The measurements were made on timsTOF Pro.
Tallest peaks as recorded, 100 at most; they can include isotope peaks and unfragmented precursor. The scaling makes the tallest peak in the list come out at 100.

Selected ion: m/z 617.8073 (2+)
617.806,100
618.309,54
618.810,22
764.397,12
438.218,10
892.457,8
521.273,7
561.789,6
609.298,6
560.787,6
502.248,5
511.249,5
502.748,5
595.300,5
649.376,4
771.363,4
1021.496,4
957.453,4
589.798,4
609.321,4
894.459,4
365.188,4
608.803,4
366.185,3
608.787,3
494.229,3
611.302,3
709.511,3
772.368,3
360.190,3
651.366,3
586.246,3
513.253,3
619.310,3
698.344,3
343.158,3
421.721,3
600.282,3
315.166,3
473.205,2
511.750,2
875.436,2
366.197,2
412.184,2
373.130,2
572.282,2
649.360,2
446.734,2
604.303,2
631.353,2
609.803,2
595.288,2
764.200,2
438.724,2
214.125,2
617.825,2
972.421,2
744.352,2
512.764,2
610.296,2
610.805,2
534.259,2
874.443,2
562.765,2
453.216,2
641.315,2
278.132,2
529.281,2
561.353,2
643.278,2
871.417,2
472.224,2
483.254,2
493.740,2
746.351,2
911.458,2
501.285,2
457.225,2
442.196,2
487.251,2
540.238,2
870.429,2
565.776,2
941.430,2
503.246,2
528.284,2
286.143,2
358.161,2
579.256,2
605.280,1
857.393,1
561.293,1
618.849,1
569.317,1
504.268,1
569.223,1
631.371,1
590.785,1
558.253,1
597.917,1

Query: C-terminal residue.
Lysine, written K.

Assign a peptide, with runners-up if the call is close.
GGVEQDKGVSMK - firm

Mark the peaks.
ion	m/z
a4	315.166
b4	343.158
y3	365.188
y8-17^2+	438.218
y8^2+	446.734
b5-18	453.216
y9-18^2+	502.248
y9-18^2+ 13C	502.748
y9-18^2+ 13C2	503.246
y9^2+	511.249
y9^2+ 13C	511.750
y5	521.273
a6	558.253
y10^2+	560.787
y10^2+ 13C	561.293
b6-17	569.223
b6	586.246
prec-18^2+	608.803
prec-17^2+	609.298
prec-17^2+ 13C	609.803
prec^2+	617.806
prec^2+ 13C	618.309
prec^2+ 13C2	618.810
prec^2+ 13C3	619.310
y6-18	631.353
y6	649.376
y7	764.397
b8	771.363
b8 13C	772.368
b9	870.429
y8-18	874.443
y8-17	875.436
y8	892.457
b10	957.453
y9	1021.496

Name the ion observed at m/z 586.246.
Assignment for m/z 586.246: b6, i.e. the first 6 residues (GGVEQD), charge 1+.